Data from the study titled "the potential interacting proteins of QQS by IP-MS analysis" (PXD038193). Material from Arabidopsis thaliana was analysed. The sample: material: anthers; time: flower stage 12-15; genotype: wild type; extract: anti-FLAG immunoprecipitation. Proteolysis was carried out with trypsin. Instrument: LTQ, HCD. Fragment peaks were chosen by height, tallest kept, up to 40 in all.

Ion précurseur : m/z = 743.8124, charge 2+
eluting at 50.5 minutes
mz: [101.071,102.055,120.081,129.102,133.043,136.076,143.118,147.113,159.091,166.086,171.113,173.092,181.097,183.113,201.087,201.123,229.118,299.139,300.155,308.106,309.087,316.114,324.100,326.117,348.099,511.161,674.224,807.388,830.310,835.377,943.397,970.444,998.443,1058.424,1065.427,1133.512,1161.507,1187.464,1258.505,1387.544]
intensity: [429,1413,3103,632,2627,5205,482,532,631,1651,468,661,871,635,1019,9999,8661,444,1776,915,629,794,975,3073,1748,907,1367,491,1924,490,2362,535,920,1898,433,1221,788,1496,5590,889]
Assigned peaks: none made
Rank 1: not identified